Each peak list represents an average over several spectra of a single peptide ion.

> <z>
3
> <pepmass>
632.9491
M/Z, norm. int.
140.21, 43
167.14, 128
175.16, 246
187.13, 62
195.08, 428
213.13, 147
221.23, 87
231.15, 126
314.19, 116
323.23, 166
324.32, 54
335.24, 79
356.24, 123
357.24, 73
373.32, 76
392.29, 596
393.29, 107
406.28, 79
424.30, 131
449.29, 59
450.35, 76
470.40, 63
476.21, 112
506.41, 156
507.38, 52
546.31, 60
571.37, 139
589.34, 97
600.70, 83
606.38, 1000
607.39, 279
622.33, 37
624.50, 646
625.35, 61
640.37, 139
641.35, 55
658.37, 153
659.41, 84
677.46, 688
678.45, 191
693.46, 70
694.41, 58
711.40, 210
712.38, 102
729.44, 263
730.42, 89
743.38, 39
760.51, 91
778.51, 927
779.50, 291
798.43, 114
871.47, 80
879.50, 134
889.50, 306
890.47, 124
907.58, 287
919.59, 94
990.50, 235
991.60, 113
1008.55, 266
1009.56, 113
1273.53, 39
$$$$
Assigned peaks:
* 175.16 = y1
* 335.24 = y2
* 392.29 = y3
* 606.38 = y5
* 677.46 = y6
* 778.51 = y7
* 907.58 = y8
* 1008.55 = y9
* 195.08 = b2
* 323.23 = b3
* 424.30 = b4
* 571.37 = b5
* 658.37 = b6
* 729.44 = b7
* 889.50 = b8
* 990.50 = b9
* 476.21 = y4-17
* 589.34 = y5-17
* 760.51 = y7-18
* 406.28 = b4-18
* 640.37 = b6-18
* 711.40 = b7-18
* 871.47 = b8-18
* 1273.53 = b12-18
* 167.14 = a2
* 393.29 = y3 isotope
* 607.39 = y5 isotope
* 678.45 = y6 isotope
* 730.42 = b7 isotope
* 779.50 = y7 isotope
* 890.47 = b8 isotope
* 991.60 = b9 isotope
* 1009.56 = y9 isotope
Peptide call: GHQTFSAC[Carbamidomethyl]TETALTGC[Carbamidomethyl]R
Est. probability: 99%
Modifications: carbamidomethylation on C8 and carbamidomethylation on C16; Chemical formula: C76H121N25O28S2; Calculated monoisotopic mass: 1895.8254 Da; Stretches of unproven order: G1-H2, L13-T14

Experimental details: The sample was obtained from Zea mays. Peptide fragmentation: HCD. MS2 resolution: low (0.5 m/z tolerance).